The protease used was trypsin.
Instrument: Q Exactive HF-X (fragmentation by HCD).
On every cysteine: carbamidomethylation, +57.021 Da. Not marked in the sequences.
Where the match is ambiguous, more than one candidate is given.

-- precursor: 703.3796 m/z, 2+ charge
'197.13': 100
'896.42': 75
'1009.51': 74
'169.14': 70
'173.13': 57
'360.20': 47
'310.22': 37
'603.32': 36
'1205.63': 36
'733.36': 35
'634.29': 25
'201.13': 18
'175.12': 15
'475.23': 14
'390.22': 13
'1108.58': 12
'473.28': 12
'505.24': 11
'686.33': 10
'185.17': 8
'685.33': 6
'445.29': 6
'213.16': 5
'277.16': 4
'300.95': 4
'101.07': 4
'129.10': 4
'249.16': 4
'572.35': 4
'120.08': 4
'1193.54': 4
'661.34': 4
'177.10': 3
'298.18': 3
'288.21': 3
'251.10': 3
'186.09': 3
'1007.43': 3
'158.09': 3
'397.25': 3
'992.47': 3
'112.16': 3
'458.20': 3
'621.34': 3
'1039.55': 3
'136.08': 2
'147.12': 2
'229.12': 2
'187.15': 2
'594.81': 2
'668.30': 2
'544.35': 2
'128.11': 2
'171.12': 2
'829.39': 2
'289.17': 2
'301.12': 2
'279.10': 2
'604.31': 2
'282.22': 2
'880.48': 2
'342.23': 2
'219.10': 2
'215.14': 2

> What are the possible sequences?
- TVPVIYVEDTNR (prob. 0.99)

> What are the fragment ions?
imm Y = 136.08, y1-NH3 = 158.09, int. VP-CO = 169.14, a2 = 173.13, y1 = 175.12, int. VI-CO = 185.17, int. VP = 197.13, b2 = 201.13, int. VI = 213.16, int. VE = 229.12, int. IY-CO = 249.16, int. IY = 277.16, y2 = 289.17, b3 = 298.18, int. PVI = 310.22, y3 = 390.22, b4 = 397.25, int. PVIY = 473.28, y4 = 505.24, int. PVIYV = 572.35, y10-NH3^2 = 594.81, y10^2 = 603.32, y5 = 634.29, y6 = 733.36, y7 = 896.42, y8 = 1009.51, y9 = 1108.58, y10 = 1205.63

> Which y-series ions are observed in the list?
y1, y2, y3, y4, y5, y6, y7, y8, y9 and y10.